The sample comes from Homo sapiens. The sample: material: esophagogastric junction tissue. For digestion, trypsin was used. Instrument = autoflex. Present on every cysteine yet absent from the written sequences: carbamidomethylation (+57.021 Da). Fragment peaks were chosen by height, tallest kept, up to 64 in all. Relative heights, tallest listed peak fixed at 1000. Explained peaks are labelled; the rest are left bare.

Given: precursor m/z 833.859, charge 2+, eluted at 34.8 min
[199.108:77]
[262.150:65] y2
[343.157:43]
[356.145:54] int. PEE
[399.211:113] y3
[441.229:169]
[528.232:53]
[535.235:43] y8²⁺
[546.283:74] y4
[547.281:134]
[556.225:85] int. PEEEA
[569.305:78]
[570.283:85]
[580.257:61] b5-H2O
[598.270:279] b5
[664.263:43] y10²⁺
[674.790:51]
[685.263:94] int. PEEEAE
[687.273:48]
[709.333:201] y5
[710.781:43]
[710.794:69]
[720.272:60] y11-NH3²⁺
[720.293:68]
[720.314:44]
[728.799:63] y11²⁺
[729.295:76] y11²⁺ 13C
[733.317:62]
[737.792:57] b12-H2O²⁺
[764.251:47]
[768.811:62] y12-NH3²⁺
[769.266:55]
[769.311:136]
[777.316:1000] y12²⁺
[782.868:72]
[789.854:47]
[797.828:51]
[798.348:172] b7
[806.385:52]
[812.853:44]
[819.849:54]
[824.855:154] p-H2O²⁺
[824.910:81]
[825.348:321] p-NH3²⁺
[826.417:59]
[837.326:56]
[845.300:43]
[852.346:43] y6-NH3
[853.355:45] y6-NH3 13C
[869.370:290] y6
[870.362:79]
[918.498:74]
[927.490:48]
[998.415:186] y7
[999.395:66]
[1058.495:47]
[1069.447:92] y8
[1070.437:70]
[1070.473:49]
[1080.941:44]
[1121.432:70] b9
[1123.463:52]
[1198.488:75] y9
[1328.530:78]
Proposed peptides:
- LPEEEAECYFHSR: very strong, 99%
Elemental formula: C72H103N19O25S | Theoretical neutral mass: 1665.7093 Da | Share of listed intensity explained: 62% | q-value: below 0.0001 | Source protein: Pyridoxine-5'-phosphate oxidase (PNPO, Q9NVS9) | Location: 149-161 | Stretches of unproven order: S12-R13